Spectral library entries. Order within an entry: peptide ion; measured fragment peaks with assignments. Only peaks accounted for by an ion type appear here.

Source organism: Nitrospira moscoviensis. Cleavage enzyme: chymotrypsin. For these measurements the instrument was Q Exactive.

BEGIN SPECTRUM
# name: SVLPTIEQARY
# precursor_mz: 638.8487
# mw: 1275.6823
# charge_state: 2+
1. 101.072/23 = imm. Q
2. 102.055/22 = imm. E
3. 136.076/41 = imm. Y
4. 159.113/74 = a2
5. 171.113/30 = int(PT-CO)
6. 181.097/14 = int(PT-H2O)
7. 182.082/25 = y1
8. 183.149/11 = int(LP-CO)
9. 187.108/100 = b2
10. 187.145/10 = int(TI-CO)
11. 197.129/13 = int(TI-H2O)
12. 199.108/28 = int(PT)
13. 211.145/9 = int(LP)
14. 215.140/8 = int(TI)
15. 300.192/8 = b3
16. 409.218/7 = y3
17. 489.257/21 = y8^2
18. 537.281/15 = y4
19. 666.323/27 = y5
20. 779.406/34 = y6
21. 880.455/37 = y7
22. 959.491/6 = y8-H2O
23. 977.506/84 = y8
END SPECTRUM
Probability: 0.99

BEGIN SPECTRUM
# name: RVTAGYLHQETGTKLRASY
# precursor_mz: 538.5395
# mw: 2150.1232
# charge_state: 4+
1. 182.082/28 = y1
2. 230.113/8 = int(TAG)
3. 251.151/12 = int(LH)
4. 258.108/6 = int(QE)
5. 266.125/24 = int(HQ)
6. 269.113/7 = y2
7. 357.224/8 = b3
8. 369.221/11 = y6^2
9. 428.263/13 = b4
10. 449.749/24 = b8^2
11. 464.242/15 = y12^3
12. 485.284/79 = b5
13. 496.254/27 = y4
14. 498.778/16 = y9^2
15. 513.778/26 = b9^2
16. 578.301/23 = b10^2
17. 609.336/94 = y5
18. 618.324/18 = y11-H2O^2
19. 618.821/28 = y11-NH3^2
20. 620.353/49 = a6
21. 627.329/12 = y11^2
22. 628.825/8 = b11^2
23. 648.347/100 = b6
24. 648.828/7 = b12-NH3^2
25. 657.328/9 = b12^2
26. 695.859/31 = y12^2
27. 698.854/8 = b13-H2O^2
28. 733.437/56 = a7
29. 737.433/31 = y6
30. 761.432/78 = b7
31. 838.482/9 = y7
32. 895.499/13 = y8
33. 898.491/23 = b8
34. 996.552/15 = y9
35. 1125.594/17 = y10
36. 1253.654/10 = y11
END SPECTRUM
Probability: 0.99